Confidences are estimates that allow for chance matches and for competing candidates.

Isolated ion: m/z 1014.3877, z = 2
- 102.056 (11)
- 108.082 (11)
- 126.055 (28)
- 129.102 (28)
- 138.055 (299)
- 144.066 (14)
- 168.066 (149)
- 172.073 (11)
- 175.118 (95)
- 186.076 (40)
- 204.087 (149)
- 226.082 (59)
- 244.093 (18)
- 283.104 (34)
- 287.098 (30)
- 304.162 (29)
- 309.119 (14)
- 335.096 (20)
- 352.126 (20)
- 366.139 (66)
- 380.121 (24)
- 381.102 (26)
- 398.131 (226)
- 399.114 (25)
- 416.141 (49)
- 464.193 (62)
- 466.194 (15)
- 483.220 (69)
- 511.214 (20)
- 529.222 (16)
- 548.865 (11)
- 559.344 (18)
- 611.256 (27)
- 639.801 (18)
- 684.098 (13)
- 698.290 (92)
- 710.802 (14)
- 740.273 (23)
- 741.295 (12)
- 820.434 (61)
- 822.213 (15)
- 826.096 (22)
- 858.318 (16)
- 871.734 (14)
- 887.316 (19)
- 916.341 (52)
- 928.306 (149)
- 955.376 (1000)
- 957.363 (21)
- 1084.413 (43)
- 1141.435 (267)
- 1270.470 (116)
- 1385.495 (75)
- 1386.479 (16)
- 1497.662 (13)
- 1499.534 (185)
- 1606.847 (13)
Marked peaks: 175.118 y1 +R | 304.162 y2 +E | 464.193 y3 +C[+57.0215] | 611.256 y4 +F | 698.290 y5 +S | 858.318 y6 +C[+57.0215] | 955.376 y7 +P | 1084.413 y8 +E | 1141.435 y9 +G | 1270.470 y10 +E | 1385.495 y11 +D | 1499.534 y12 +N | 244.093 b2 +EN | 416.141 b4 +GD | 529.222 b5 +I | 226.082 b2-H2O | 283.104 b3-H2O | 398.131 b4-H2O | 399.114 b4-NH3 | 511.214 b5-H2O | 740.273 b7-H2O | 102.056 a1 | 172.073 int(NG) | 287.098 int(NGD)
Likeliest peptide: ENGDINDEGEPC[+57.0215]SFC[+57.0215]ER
P(correct): 0.99
Competing matches: -
Modifications: carbamidomethylation on C12 and carbamidomethylation on C15 | Precursor error: -1.2 ppm | Bonds covered: 14 of 16 | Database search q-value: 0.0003 | Taxon: Trypanosoma brucei | Observed mass: 2026.761 Da

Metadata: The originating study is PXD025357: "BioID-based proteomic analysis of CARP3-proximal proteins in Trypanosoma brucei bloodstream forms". Organism(s): Trypanosoma brucei. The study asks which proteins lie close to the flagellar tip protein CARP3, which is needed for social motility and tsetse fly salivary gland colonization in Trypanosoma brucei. Conditions of this sample: material: cells; time: bloodstream form. Proteins were proteolysed with trypsin. The instrument used was Q Exactive. Charge deconvolution was applied to those fragments whose charge was readable.